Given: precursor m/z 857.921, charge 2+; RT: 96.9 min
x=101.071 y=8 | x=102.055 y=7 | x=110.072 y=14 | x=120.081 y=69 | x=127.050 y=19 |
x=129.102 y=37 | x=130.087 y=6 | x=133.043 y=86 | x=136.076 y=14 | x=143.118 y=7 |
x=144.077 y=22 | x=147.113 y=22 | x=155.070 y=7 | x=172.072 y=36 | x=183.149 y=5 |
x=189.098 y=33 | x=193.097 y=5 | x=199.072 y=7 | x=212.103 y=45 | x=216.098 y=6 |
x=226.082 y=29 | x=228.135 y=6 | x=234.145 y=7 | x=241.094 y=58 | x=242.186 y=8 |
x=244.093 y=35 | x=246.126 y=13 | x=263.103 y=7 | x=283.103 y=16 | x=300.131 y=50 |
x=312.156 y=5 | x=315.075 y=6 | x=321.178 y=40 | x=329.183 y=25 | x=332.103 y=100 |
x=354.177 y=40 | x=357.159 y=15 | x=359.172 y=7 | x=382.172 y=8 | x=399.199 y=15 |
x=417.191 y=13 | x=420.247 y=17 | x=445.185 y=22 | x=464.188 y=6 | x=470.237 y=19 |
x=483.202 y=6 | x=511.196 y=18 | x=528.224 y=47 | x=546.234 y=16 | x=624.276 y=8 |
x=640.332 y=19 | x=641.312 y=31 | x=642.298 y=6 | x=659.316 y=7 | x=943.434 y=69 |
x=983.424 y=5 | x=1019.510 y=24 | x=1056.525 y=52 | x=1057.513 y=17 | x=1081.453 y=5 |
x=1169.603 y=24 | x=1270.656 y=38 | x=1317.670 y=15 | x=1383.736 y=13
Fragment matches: {"102.055": "imm E", "129.102": "y1-H2O", "130.087": "y1-NH3", "133.043": "imm C(cam)", "136.076": "imm Y", "144.077": "a2", "147.113": "y1", "172.072": "b2", "234.145": "y2", "321.178": "y3", "332.103": "b3", "417.191": "a4", "420.247": "y4", "445.185": "b4", "528.224": "b5-H2O", "546.234": "b5", "640.332": "y6", "641.312": "b6-H2O", "659.316": "b6", "943.434": "y9", "1056.525": "y10", "1057.513": "b10-H2O", "1169.603": "y11", "1270.656": "y12", "1383.736": "y13"}
Top hit: (cam)-GGC(cam)ITLISSEGYVSSK
Conf.: 70%
Also possible: none of these - 30%
Precursor neutral mass: 1713.827 Da

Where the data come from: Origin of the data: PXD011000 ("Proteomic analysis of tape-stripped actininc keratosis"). The sample derives from Homo sapiens. Experimental condition: material: skin stratum corneum (tape strip); clinical group: normal skin. Protease used: trypsin. Acquisition: HCD on Q Exactive.